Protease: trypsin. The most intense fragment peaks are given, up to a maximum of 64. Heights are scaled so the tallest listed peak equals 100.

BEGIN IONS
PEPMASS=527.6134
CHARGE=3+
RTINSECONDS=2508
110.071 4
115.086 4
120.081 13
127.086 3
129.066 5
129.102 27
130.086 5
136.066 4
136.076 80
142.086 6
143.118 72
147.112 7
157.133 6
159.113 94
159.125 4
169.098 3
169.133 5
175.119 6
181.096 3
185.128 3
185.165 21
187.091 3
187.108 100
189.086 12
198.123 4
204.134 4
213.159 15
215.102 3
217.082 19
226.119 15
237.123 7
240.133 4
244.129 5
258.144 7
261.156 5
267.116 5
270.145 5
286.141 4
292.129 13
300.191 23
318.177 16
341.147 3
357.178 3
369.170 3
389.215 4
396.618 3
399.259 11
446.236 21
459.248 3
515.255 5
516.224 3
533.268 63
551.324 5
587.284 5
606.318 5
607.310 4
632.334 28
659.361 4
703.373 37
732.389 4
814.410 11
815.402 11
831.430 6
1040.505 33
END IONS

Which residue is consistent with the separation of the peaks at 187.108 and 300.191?
The gap comes to 113.083. The residue that fits is leucine or isoleucine (L/I), residue mass 113.084.

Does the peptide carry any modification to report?
None to report.

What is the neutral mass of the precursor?
(m/z − 1.00728) × 3 = 1579.818 Da.

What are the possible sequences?
SVIVSTYQAVSGAGNK - very strong

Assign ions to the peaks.
b2 187.11, a2 159.11, imm(Y) 136.08, y6 533.27, y8 703.37, y7 632.33, y1-H2O 129.10, b3 300.19, int(VI-CO) 185.17, y5 446.24, y3 318.18, int(VI) 213.16, int(YQ) 292.13, int(ST) 189.09, y9-NH3 814.41, b4 399.26, int(AVS) 258.14, y1 147.11, y9 831.43, y6-H2O 515.26, int(GA) 129.07, y1-NH3 130.09, y2 261.16, y2-NH3 244.13, y4 389.22, int(AVS-H2O) 240.13, b7-H2O 732.39, b2-H2O 169.10